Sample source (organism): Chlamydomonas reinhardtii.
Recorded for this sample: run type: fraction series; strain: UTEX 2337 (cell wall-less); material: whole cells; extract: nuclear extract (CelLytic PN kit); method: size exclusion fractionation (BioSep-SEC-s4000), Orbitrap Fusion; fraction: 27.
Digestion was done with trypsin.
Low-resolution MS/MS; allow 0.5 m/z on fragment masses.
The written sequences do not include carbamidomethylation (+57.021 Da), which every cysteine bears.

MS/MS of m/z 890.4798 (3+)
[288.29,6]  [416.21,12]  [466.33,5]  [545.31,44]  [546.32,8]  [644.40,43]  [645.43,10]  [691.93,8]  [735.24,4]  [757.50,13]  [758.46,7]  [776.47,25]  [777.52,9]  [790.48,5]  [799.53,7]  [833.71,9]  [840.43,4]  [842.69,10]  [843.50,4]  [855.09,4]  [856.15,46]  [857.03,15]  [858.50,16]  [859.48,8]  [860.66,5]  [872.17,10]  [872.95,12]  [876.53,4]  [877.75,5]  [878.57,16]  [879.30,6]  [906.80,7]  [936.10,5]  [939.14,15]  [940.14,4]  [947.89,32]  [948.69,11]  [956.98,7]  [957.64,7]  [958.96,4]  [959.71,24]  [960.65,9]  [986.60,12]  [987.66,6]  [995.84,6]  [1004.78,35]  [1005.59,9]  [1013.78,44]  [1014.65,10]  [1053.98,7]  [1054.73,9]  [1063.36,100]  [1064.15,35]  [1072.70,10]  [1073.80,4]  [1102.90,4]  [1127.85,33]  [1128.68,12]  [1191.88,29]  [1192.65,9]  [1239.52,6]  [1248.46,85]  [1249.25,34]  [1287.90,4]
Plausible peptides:
1. HAAADPNVPLPDLASQLTTLVEQIR | 0.99
Modified residues: none
Theoretical neutral mass: 2668.4184 Da
Error: -0.3 ppm
Share of listed intensity explained: 73%
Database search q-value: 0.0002
Source protein: Pseudouridine synthase I TruA alpha/beta domain-containing protein (CHLRE_02g086050v5, A0A2K3E0W3)
Residues: 22-46
Organism: Chlamydomonas reinhardtii
Order taken from the database: H1-D5, P6-V8, P9-L10, P11-A14, S15-Q16
Assignments:
[288.29,6] [y2]  [416.21,12] [y3]  [466.33,5] [b5]  [545.31,44] [y4]  [546.32,8] [y4 13C]  [644.40,43] [y5]  [645.43,10] [y5 13C]  [691.93,8] [b14(2+)]  [735.24,4] [unknown]  [757.50,13] [y6]  [758.46,7] [unknown]  [776.47,25] [b8]  [777.52,9] [b8 13C]  [790.48,5] [b16-H2O(2+)]  [799.53,7] [b16(2+)]  [833.71,9] [y15-H2O(2+)]  [840.43,4] [y7-H2O]  [842.69,10] [y15(2+)]  [843.50,4] [unknown]  [855.09,4] [unknown]  [856.15,46] [b17(2+)]  [857.03,15] [unknown]  [858.50,16] [y7]  [859.48,8] [y7 13C]  [860.66,5] [unknown]  [872.17,10] [unknown]  [872.95,12] [unknown]  [876.53,4] [unknown]  [877.75,5] [unknown]  [878.57,16] [unknown]  [879.30,6] [unknown]  [906.80,7] [b18(2+)]  [936.10,5] [unknown]  [939.14,15] [unknown]  [940.14,4] [unknown]  [947.89,32] [y17(2+)]  [948.69,11] [unknown]  [956.98,7] [b19(2+)]  [957.64,7] [unknown]  [958.96,4] [unknown]  [959.71,24] [y8]  [960.65,9] [y8 13C]  [986.60,12] [b10]  [987.66,6] [b10 13C]  [995.84,6] [unknown]  [1004.78,35] [b20-H2O(2+)]  [1005.59,9] [unknown]  [1013.78,44] [b20(2+)]  [1014.65,10] [unknown]  [1053.98,7] [unknown]  [1054.73,9] [unknown]  [1063.36,100] [b21(2+)]  [1064.15,35] [unknown]  [1072.70,10] [y9]  [1073.80,4] [y9 13C]  [1102.90,4] [y20(2+)]  [1127.85,33] [b22(2+)]  [1128.68,12] [unknown]  [1191.88,29] [b23(2+)]  [1192.65,9] [unknown]  [1239.52,6] [unknown]  [1248.46,85] [b24(2+)]  [1249.25,34] [unknown]  [1287.90,4] [y11]